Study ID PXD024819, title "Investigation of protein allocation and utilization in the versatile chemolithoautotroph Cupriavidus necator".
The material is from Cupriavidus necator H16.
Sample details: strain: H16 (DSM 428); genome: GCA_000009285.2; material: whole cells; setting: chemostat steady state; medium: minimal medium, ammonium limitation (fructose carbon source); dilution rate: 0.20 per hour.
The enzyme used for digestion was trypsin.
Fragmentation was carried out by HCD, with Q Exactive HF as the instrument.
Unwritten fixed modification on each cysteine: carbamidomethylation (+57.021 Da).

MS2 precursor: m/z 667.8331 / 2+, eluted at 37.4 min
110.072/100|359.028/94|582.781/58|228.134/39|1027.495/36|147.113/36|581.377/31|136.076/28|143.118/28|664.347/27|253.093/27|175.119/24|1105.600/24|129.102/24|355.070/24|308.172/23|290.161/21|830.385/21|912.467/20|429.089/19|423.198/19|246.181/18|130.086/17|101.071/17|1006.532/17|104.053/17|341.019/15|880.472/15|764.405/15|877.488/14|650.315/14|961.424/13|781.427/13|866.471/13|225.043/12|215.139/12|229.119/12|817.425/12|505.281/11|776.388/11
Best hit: GIHDMYLMQVK
Posterior probability: 99%
Other contenders: none
PTMs: none; Formula: C59H95N15O16S2; Precursor mass error: -0.5 ppm; Matched intensity: 61%; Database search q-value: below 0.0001; Protein: ABC transporter substrate-binding protein (H16_A3660, Q0K5K4); Location: 355-365; Observed mass: 1333.652 Da
Peak annotations:
110.072/100 imm H|359.028/94 none|582.781/58 y9++|228.134/39 QV internal|1027.495/36 y8|147.113/36 y1|581.377/31 none|136.076/28 imm Y|143.118/28 a2|664.347/27 none|253.093/27 HD internal|175.119/24 none|1105.600/24 none|129.102/24 y1-H2O|355.070/24 none|308.172/23 b3|290.161/21 b3-H2O|830.385/21 b7|912.467/20 y7|429.089/19 none|423.198/19 b4|246.181/18 y2|130.086/17 y1-NH3|101.071/17 imm Q|1006.532/17 none|104.053/17 imm M|341.019/15 none|880.472/15 none|764.405/15 y6-NH3|877.488/14 none|650.315/14 none|961.424/13 b8|781.427/13 y6|866.471/13 none|225.043/12 none|215.139/12 none|229.119/12 none|817.425/12 none|505.281/11 y4|776.388/11 none